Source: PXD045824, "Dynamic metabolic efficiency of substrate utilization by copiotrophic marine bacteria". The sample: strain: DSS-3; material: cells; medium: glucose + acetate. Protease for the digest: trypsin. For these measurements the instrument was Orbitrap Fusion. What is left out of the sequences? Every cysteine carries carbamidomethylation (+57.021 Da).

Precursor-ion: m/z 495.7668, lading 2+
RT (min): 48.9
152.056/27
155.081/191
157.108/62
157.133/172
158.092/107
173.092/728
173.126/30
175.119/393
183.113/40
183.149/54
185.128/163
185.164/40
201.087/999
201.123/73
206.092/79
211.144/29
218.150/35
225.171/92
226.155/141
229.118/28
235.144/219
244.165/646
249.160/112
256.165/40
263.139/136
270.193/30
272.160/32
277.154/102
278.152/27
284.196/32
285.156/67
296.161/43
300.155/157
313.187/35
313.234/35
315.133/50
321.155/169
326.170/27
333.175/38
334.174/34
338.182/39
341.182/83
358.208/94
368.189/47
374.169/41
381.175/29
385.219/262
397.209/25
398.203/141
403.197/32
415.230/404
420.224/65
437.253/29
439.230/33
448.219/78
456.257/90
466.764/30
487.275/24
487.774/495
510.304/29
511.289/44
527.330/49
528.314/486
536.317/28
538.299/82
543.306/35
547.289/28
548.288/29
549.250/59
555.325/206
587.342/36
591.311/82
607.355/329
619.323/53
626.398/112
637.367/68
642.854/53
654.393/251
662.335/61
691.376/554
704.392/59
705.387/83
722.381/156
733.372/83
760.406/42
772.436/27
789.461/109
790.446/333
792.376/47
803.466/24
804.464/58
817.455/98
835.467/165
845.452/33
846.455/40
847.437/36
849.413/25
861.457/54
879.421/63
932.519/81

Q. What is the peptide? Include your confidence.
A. AEVYLGNPK
ID confidence: 99%

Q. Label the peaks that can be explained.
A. y2 at 244.17; y3 at 358.21; y4 at 415.23; y5 at 528.31; y6 at 691.38; y7 at 790.45; b2 at 201.09; b3 at 300.16; y2-H2O at 226.16; y3-NH3 at 341.18; y4-NH3 at 398.20; y5-NH3 at 511.29; a2 at 173.09; a3 at 272.16; int LGN at 285.16; int YLG at 334.17; int YLGN at 448.22
Another precursor seems to contribute: RLDAVVYR/2 at m/z 496.29, with y1 at 175.12; b2 at 270.19; y2 at 338.18; b3 at 385.22; y3 at 437.25; b4 at 456.26; y4 at 536.32; b5 at 555.33; y5 at 607.36; b6 at 654.39; y6 at 722.38; b7 at 817.46; y7 at 835.47